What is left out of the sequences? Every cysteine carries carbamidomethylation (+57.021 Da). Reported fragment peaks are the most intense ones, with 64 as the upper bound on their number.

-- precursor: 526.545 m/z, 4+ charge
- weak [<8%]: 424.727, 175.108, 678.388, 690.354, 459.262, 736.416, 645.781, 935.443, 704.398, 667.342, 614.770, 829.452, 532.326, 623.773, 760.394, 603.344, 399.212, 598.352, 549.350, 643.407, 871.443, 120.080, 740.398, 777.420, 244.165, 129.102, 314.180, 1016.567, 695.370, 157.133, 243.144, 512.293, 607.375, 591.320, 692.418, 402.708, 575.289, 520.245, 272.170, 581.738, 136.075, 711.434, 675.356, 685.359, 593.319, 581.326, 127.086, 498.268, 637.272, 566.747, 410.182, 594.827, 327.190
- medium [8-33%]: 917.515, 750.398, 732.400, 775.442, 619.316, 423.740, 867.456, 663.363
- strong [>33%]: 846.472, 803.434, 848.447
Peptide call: FRDTVLALGGGVAPAEVFKR
Estimated probability: 90%
Chemical formula: C96H155N27O26 | Calculated mass: 2102.1637 Da | Explained intensity: 55% | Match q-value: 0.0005 | Protein match: oligopeptidase A (PPAR00522_LOCUS4570, A0A7S0UST3)
Assigned peaks:
ion	m/z
imm F	120.080
y7++	423.740
y8++	459.262
b4+	520.245
y4-NH3+	532.326
y4+	549.350
a5+	591.320
b5+	619.316
y5+	678.388
b15-H2O++	704.398
b6+	732.400
a7+	775.442
b7+	803.434
y7-NH3+	829.452
y7+	846.472
y8+	917.515
y9+	1016.567

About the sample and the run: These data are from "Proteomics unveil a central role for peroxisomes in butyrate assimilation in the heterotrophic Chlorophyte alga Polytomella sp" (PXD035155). Sample origin: Polytomella sp. SAG 198.80. The proteins had been digested by trypsin. The data come from Q Exactive HF.